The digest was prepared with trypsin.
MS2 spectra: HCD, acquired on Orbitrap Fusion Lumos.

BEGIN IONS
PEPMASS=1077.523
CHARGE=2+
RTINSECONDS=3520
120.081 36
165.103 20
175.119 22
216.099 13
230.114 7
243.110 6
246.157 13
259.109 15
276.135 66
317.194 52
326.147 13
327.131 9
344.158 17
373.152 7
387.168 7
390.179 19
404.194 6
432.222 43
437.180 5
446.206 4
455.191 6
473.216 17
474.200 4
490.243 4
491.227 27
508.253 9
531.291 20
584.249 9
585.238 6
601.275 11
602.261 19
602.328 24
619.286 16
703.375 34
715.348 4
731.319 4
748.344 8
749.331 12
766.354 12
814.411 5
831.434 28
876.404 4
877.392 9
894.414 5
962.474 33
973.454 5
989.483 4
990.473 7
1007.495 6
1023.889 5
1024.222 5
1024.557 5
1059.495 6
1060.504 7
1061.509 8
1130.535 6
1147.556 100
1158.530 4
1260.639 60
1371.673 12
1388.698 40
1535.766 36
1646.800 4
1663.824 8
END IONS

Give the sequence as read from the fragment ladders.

A neutral mass of 2153.031 Da follows from the precursor at m/z 1077.523 with charge 2+.

y ions, from the C-terminus, starting at water plus a proton (19.018):
y1 175.119: +156.101 = R
y2 246.157: +71.038 = A
y3 317.194: +71.037 = A
y4 432.222: +115.028 = D
y5 531.291: +99.069 = V
y6 602.328: +71.037 = A
y7 703.375: +101.047 = T
y8 831.434: +128.059 = Q
y9 962.474: +131.040 = M
y11 1147.556: +185.082 = a gap (could be A + N, or G + Q, in either order)
y12 1260.639: +113.083 = L/I
y13 1388.698: +128.059 = Q
y14 1535.766: +147.068 = F
y15 1663.824: +128.058 = Q
Remaining mass between the last y ion and MH+: 490.21 = an unresolved gap

b series (read from the N-terminus; start 1.007, a proton):
b2 276.135: +275.128 = a gap (could be F + Q, or K + M(+15.99), in either order)
b3 390.179: +114.044 = N
b4 491.227: +101.048 = T
b5 619.286: +128.059 = Q
b6 766.354: +147.068 = F
b7 894.414: +128.060 = Q
b8 1007.495: +113.081 = L/I

From these steps alone: <gap 275.128>NTQFQL<gap 185.082>MQTAVDAAR. L stands for leucine or isoleucine, which have the same mass.

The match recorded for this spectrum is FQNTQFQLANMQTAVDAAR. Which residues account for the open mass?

275.128: FQ, 275.127 by calculation
185.082: AN, 185.080 by calculation
Whole peptide: calculated 2153.032 Da, measured 2153.031.

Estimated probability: 0.99
Matched peaks: y1 at 175.119 | y2 at 246.157 | y3 at 317.194 | y4 at 432.222 | y5 at 531.291 | y6 at 602.328 | y7 at 703.375 | y8 at 831.434 | y9 at 962.474 | y11 at 1147.556 | y12 at 1260.639 | y13 at 1388.698 | y14 at 1535.766 | y15 at 1663.824 | b2 at 276.135 | b3 at 390.179 | b4 at 491.227 | b5 at 619.286 | b6 at 766.354 | b7 at 894.414 | b8 at 1007.495 | y8-NH3 at 814.411 | y10-NH3 at 1059.495 | y11-NH3 at 1130.535 | y13-NH3 at 1371.673 | y15-NH3 at 1646.800 | b2-NH3 at 259.109 | b3-NH3 at 373.152 | b4-H2O at 473.216 | b4-NH3 at 474.200 | b5-H2O at 601.275 | b5-NH3 at 602.261 | b6-H2O at 748.344 | b6-NH3 at 749.331 | b7-H2O at 876.404 | b7-NH3 at 877.392 | b8-H2O at 989.483 | b8-NH3 at 990.473 | b9-NH3 at 1061.509 | internal-NT at 216.099 | internal-TQ at 230.114 | internal-QN at 243.110 | internal-QNT-H2O at 326.147 | internal-QNT at 344.158 | internal-QFQ at 404.194 | F immonium at 120.081 | y10-NH3 isotope at 1060.504